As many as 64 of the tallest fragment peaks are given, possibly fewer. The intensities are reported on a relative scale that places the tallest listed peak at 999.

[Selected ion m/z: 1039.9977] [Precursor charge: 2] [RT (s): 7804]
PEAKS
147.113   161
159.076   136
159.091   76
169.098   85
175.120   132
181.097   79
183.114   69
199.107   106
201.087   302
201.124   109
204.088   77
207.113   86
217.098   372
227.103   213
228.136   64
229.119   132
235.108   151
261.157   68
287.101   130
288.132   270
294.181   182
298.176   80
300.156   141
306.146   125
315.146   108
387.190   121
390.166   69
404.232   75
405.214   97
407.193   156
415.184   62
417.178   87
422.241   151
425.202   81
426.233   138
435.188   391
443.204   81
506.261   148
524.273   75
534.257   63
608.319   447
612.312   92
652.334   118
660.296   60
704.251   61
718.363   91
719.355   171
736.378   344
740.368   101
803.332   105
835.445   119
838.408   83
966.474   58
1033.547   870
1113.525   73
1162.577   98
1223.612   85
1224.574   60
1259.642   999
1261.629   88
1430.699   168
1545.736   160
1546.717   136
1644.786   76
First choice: FSAEVDGNPEPTVQWQFK
Certainty: 99%
PTMs: none | Chemical formula: C95H135N23O30 | Theoretical neutral mass: 2077.9745 Da | Precursor error: +3.0 ppm | Matched intensity: 86% | Source protein: Kettin homolog (ketn-1, V6CLP5) | Protein positions: 4891-4908 | Protein's organism: Caenorhabditis elegans | Measured neutral mass: 2077.981 Da | Residues the ladder does not order: F1-S2, G7-N8, P9-E10, P11-T12
Identified fragments: y10 = 1259.642, y8 = 1033.547, y4 = 608.319, b4 = 435.188, b2-H2O = 217.098, y5 = 736.378, internal AE = 201.087, b3-H2O = 288.132, internal PE = 227.103, y2 = 294.181, y5-NH3 = 719.355, y12 = 1430.699, y1 = 147.113, y13 = 1545.736, a4 = 407.193, b2 = 235.108, y3 = 422.241, a5 = 506.261, internal AEV = 300.156, internal PTVQ = 426.233, internal SA = 159.076, internal EV = 229.119, internal DGN = 287.101, b3 = 306.146, internal SAEV = 387.190, y6 = 835.445, internal PEPTVQ = 652.334, internal TV = 201.124, internal QW = 315.146, internal PT = 199.107, internal PTVQWQ = 740.368, y3-NH3 = 405.214, internal PTVQW = 612.312, b4-H2O = 417.178, a2 = 207.113, internal PEPT = 425.202, internal QWQ = 443.204, internal PTV = 298.176, internal PT-H2O = 181.097, y14 = 1644.786, W immonium = 159.091, y3-H2O = 404.232, internal PEPTV = 524.273, internal TV-H2O = 183.114, internal VQ = 228.136, b5 = 534.257, internal AEVD = 415.184

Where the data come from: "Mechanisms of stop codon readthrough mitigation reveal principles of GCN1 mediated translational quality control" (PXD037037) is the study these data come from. Species listed for the study: Caenorhabditis elegans and Homo sapiens. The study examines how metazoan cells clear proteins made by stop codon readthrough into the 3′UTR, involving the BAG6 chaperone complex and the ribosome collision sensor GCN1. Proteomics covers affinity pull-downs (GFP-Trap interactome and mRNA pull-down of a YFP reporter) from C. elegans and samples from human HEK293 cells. The proteins were cleaved with trypsin. Peptides were fragmented with HCD and the spectra were recorded on Q Exactive HF.